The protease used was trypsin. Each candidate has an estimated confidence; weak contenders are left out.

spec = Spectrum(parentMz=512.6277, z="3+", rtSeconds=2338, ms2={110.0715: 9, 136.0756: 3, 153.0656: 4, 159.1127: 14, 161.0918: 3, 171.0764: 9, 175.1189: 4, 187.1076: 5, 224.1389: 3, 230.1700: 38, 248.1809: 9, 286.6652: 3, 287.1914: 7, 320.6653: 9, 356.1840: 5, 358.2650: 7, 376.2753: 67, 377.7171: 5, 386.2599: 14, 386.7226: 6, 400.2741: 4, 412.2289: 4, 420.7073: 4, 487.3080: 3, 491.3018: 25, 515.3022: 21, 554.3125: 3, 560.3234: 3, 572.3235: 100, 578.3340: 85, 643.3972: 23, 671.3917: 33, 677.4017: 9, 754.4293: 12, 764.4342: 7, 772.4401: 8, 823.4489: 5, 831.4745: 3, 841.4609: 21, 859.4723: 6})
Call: (+229.16)-GVEGVTSVSDK(+229.16)
How sure: 99%
Calculated mass: 1534.8608 Da | Precursor mass error: +0.3 ppm | Backbone bonds with an ion: 10 of 10 | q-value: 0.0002 | Stretches of unproven order: none
Peaks accounted for: internal SV-CO 159.1127 | internal SV 187.1076 | cleaved tag 230.1700 | b1 287.1914 | a2 358.2650 | y1 376.2753 | b2 386.2599 | a3 487.3080 | y2 491.3018 | b3 515.3022 | b4-H2O 554.3125 | y3-H2O 560.3234 | b4 572.3235 | y3 578.3340 | a5 643.3972 | b5 671.3917 | y4 677.4017 | b6-H2O 754.4293 | y5 764.4342 | b6 772.4401 | a7 831.4745 | b7-H2O 841.4609 | b7 859.4723